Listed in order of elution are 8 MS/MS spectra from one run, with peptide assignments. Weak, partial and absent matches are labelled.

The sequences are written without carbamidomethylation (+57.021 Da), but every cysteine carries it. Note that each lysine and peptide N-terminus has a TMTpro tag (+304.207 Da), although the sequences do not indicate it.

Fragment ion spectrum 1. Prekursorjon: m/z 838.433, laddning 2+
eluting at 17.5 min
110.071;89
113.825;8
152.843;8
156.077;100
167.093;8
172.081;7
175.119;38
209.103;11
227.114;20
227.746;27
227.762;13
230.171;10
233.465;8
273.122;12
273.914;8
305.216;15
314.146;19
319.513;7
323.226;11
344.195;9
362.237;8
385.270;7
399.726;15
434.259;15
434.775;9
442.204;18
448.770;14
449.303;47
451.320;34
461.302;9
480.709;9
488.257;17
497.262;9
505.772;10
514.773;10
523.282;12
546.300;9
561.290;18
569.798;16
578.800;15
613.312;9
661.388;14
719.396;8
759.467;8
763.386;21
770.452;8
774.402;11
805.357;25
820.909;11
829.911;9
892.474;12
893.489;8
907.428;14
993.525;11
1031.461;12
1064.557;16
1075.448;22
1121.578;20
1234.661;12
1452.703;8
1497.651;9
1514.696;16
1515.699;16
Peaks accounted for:
y1: 156.077
Imm-H: 110.071
b9: 1121.578
y2: 227.114
y3: 314.146
y5: 442.204
b8: 1064.557
whole tag: 305.216
b10: 1234.661
b6: 892.474
b7: 993.525
y2-H2O: 209.103
b2: 461.302
precursor-NH3^2: 829.911
b1: 362.237
Putative peptide: GVSSQETAGIGASAH (very strong)
Bonds covered: 10 of 14 | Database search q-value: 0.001 | Protein match: Nicotinamide phosphoribosyltransferase (NAMPT, P43490) | Protein positions: 197-211

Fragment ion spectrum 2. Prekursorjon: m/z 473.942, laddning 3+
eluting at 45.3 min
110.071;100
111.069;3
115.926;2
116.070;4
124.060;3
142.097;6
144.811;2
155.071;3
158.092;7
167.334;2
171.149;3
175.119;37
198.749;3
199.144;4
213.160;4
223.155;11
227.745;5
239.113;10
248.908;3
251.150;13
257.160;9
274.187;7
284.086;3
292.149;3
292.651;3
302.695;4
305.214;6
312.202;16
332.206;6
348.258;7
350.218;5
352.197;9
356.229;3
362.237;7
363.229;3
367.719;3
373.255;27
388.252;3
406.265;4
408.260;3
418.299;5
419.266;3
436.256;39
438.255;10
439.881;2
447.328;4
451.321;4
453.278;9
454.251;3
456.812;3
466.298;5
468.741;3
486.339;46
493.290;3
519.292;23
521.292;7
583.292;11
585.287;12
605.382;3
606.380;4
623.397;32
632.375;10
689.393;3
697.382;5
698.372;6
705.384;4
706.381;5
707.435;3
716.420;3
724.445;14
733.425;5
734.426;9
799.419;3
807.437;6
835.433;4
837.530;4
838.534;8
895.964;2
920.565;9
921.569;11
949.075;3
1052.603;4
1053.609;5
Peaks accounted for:
Imm-H: 110.071
y4: 486.339
b1: 436.256
y1: 175.119
y5: 623.397
y3: 373.255
b2-CH4SO: 519.292
y5^2: 312.202
y6: 724.445
internal HL: 251.150
internal HL-CO: 223.155
b2: 583.292
internal TH: 239.113
b3-CH4SO: 632.375
y2-NH3: 257.160
y8-CH4SO: 920.565
internal LTH: 352.197
y1-NH3: 158.092
y2: 274.187
whole tag: 305.214
b4-CH4SO: 733.425
internal HLV: 350.218
internal LV: 213.160
y7: 837.530
internal VV: 199.144
a1: 408.260
y3-NH3: 356.229
y7^2: 419.266
internal VV-CO: 171.149
Putative peptide: MM[Oxidation]LTHLVVR (very strong)
Bonds covered: 8 of 8 | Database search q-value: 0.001

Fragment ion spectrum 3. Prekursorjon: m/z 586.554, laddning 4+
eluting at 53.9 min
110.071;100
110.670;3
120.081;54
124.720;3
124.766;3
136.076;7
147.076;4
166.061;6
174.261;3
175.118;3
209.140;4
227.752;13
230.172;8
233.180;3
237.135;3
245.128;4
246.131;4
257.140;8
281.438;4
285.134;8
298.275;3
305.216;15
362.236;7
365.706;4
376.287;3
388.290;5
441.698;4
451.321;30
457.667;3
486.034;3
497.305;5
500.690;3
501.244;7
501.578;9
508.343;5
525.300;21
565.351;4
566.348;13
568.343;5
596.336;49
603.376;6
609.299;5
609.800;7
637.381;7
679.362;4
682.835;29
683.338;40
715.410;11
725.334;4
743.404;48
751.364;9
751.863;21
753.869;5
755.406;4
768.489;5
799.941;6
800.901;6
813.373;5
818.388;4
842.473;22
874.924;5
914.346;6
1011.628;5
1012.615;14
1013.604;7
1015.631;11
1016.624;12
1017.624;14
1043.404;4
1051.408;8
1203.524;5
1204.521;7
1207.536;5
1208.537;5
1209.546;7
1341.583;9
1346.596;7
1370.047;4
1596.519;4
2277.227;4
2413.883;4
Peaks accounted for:
Imm-H: 110.071
Imm-F: 120.081
b3: 596.336
b4: 743.404
y9^2 iso1: 683.338
y1: 451.321
y9^2: 682.835
b5: 842.473
b2: 525.300
whole tag: 305.216
y2: 566.348
a4: 715.410
y10^3 iso1: 501.578
y10^2: 751.364
internal HF-CO: 257.140
internal HF: 285.134
Imm-Y: 136.076
b1: 362.236
y8^2 iso1: 609.800
y10^3: 501.244
y3: 637.381
y11^2: 800.901
b10^2: 753.869
y8^2: 609.299
a3: 568.343
a2: 497.305
b11^2: 818.388
internal VH-CO: 209.140
internal VH: 237.135
Putative peptide: GYAFVHFETQEAADK with a sodium ion in place of a proton (+21.982 Da); the site is not settled (strong)
Protein match: Polyadenylate-binding protein 4 (PABPC4, Q13310) | Protein positions: 139-153

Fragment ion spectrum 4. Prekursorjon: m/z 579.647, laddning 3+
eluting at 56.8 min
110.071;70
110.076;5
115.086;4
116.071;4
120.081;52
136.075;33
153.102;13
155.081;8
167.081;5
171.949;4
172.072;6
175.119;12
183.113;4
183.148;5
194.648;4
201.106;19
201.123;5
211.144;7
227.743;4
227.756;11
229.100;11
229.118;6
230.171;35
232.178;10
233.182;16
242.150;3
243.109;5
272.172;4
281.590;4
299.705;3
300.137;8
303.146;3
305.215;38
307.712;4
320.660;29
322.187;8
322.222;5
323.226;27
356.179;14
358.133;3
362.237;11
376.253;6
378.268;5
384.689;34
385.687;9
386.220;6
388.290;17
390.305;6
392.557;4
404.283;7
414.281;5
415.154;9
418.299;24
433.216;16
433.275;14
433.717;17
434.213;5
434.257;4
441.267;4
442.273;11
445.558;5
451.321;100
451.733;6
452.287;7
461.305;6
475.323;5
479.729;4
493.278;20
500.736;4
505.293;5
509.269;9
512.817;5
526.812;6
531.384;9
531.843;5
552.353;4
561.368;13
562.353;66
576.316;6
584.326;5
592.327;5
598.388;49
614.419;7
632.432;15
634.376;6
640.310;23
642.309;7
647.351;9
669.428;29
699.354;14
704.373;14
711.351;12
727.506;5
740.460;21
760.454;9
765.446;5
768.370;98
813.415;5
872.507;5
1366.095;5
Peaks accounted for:
y1: 451.321
b5: 768.370
Imm-F: 120.081
y2: 598.388
whole tag: 305.215
y3: 669.428
b3: 640.310
y4: 740.460
b2: 493.278
b5-CH4SO: 704.373
b4: 711.351
b1: 362.237
b4-CH4SO: 647.351
internal PMA: 300.137
b3-CH4SO: 576.316
Putative peptide: GMM[Oxidation]AGPMAAFK isolated at M+1 (strong) or GM[Oxidation]MAGPMAAFK isolated at M+1 (very weak)
The site of the modification is ambiguous.
Bonds covered: 9 of 10 | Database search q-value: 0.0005 | Protein match: Cytokine-like nuclear factor N-PAC (GLYR1, Q49A26) | Protein positions: 191-201

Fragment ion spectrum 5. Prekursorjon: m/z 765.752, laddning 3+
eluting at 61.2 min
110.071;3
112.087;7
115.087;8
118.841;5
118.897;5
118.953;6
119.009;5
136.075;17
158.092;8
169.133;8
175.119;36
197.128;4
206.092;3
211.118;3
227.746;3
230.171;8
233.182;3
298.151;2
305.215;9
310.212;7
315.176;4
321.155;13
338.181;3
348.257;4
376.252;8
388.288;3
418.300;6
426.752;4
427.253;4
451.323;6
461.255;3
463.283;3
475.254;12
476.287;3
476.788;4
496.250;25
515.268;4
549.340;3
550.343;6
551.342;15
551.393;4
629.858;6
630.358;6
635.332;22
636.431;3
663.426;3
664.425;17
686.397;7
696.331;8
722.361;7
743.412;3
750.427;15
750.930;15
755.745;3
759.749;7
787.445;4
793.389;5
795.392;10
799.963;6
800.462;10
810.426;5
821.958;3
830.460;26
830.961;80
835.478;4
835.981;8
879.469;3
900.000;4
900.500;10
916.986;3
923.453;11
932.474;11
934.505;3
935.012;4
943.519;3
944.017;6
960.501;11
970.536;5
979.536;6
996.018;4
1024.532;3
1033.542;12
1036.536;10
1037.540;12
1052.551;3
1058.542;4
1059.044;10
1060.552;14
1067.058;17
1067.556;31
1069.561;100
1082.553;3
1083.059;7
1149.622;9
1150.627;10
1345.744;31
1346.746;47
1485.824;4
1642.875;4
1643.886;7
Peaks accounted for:
y15^2: 830.961
y12: 1346.746
y1: 175.119
y4: 496.250
b4: 635.332
Imm-Y: 136.075
b12^2: 750.930
y2-NH3: 321.155
b7^2: 475.254
y9: 1037.540
b7-NH3: 932.474
y18^2: 960.501
b15^2: 900.500
y7: 795.392
y10: 1150.627
b13^2: 800.462
whole tag: 305.215
b14^2: 835.981
y6: 696.331
y1-NH3: 158.092
b1: 376.252
internal PV-CO: 169.133
Imm-R-NH3: 112.087
precursor-H2O^3: 759.749
b5: 722.361
y15-NH3: 1643.886
internal PVL: 310.212
b11^2: 686.397
b16^2: 944.017
b10^2 iso1: 630.358
b17^2: 979.536
b10^2: 629.858
b6: 793.389
b17-H2O^2: 970.536
internal PV: 197.128
b8-NH3^2: 515.268
b16-H2O^2: 935.012
y13-NH3: 1485.824
y15-H2O: 1642.875
internal SAR: 315.176
y14^2: 787.445
a1: 348.257
b2: 463.283
b18-NH3^2: 1052.551
y13-NH3^2: 743.412
y2: 338.181
y16-H2O^2: 879.469
y17^2: 916.986
y15-H2O^2: 821.958
Putative peptide: ASGDSARPVLLQ[Deamidated]VAESAYR (weak) or ASGDSARPVLLQVAESAYR isolated at M+1 (very weak)
Deamidation and a 13C precursor both add about 1 Da.
Protein match: Electrogenic aspartate/glutamate antiporter SLC25A13, mitochondrial (SLC25A13, Q9UJS0) | Protein positions: 313-331

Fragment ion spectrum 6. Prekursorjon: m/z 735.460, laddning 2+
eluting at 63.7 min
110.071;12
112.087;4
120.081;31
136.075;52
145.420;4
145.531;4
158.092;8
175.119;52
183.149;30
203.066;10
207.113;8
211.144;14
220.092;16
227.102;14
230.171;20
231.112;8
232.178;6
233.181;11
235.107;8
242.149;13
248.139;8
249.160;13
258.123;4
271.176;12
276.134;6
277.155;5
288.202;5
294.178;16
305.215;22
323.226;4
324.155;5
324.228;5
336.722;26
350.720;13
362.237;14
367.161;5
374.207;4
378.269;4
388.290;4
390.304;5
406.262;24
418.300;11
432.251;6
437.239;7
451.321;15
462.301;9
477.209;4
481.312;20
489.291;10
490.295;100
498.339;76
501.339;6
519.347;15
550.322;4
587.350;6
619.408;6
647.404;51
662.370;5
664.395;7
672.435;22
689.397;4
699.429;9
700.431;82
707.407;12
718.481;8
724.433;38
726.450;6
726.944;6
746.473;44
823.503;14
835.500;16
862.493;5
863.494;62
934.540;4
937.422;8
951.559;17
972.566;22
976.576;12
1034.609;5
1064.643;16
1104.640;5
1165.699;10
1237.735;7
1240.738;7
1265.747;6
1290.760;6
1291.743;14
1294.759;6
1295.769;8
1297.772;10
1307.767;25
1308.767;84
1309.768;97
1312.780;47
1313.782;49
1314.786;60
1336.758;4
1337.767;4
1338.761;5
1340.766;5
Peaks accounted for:
y4: 498.339
y1: 175.119
b3: 647.404
b4: 746.473
y6: 724.433
b1: 406.262
whole tag: 305.215
b6: 972.566
y4-NH3: 481.312
y8: 951.559
y9: 1064.643
b2: 519.347
y7: 823.503
y6-NH3: 707.407
y2-NH3: 271.176
a4: 718.481
y1-NH3: 158.092
internal PEPI: 437.239
b2-H2O: 501.339
a3: 619.408
precursor-NH3^2: 726.944
precursor-H2O^2: 726.450
internal PEP: 324.155
internal PIL: 324.228
y2: 288.202
Imm-R-NH3: 112.087
internal PEPIL: 550.322
y8-NH3: 934.540
a1: 378.269
Putative peptide: TIQVPEPILR (strong)
Bonds covered: 7 of 9 | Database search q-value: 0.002 | Protein match: ATP-dependent RNA helicase DHX30 (DHX30, Q7L2E3) | Protein positions: 347-356

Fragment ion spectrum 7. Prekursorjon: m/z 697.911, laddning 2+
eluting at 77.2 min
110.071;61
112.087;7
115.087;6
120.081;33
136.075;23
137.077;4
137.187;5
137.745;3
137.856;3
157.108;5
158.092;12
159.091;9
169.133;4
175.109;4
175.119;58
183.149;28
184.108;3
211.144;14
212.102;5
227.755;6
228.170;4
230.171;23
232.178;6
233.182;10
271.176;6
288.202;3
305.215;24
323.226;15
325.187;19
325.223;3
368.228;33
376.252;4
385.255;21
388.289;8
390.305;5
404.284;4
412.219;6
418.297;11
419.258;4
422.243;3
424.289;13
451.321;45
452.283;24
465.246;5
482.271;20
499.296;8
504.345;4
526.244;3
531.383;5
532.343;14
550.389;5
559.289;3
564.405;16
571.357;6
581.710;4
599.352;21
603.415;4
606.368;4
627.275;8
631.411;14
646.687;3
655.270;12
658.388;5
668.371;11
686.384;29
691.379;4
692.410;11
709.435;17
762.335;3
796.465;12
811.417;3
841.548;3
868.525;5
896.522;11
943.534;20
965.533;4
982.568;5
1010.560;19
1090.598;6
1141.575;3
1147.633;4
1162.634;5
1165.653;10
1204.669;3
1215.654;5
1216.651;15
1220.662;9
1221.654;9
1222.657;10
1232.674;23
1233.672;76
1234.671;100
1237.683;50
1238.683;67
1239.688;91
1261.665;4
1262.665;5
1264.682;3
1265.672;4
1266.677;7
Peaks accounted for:
y1: 175.119
Imm-F: 120.081
y3-NH3: 368.228
b3: 686.384
whole tag: 305.215
b1: 452.283
y3: 385.255
b2: 599.352
y8: 943.534
y4-NH3: 482.271
internal PLN: 325.187
b6: 1010.560
y6: 709.435
a1: 424.289
y7: 796.465
y1-NH3: 158.092
b5: 896.522
b3-H2O: 668.371
y6-NH3: 692.410
y4: 499.296
Imm-R-NH3: 112.087
y2-NH3: 271.176
b7-NH3: 1090.598
internal SPLN: 412.219
a2: 571.357
y1-H2O: 157.108
a3: 658.388
a6: 982.568
a5: 868.525
y2: 288.202
internal PLNP: 422.243
Putative peptide: FFSPLNPIR (very strong)
Bonds covered: 7 of 8 | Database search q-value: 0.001 | Protein match: Heterogeneous nuclear ribonucleoprotein H3 (HNRNPH3, P31942) | Protein positions: 214-222

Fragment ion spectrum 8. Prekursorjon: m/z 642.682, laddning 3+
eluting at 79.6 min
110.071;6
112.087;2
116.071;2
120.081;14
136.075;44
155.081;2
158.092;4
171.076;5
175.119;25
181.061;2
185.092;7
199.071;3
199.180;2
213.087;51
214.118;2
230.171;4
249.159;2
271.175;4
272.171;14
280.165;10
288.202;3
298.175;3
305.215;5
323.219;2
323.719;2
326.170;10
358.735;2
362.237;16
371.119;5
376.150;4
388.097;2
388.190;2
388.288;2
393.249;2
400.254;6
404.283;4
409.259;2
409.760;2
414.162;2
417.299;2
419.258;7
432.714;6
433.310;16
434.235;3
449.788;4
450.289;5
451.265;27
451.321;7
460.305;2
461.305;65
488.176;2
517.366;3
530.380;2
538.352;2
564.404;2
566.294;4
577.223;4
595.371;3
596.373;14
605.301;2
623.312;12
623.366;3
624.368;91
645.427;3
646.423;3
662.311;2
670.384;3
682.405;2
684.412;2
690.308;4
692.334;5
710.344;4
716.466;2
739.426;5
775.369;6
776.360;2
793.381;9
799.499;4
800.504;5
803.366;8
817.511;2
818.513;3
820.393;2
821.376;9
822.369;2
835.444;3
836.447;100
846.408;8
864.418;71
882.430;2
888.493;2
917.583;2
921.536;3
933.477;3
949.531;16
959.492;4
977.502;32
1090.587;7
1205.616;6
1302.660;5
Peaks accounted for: nothing assigned
Putative peptide: no confident match

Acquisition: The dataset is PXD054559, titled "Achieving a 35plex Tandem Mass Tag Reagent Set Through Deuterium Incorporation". The sample originates from Homo sapiens. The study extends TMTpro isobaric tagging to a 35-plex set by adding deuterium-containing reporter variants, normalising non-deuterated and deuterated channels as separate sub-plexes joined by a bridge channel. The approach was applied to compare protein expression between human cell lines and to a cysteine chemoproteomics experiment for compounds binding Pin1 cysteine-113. Experimental condition: material: cells. Enzyme used for proteolysis: trypsin. Which fragmentation method? HCD.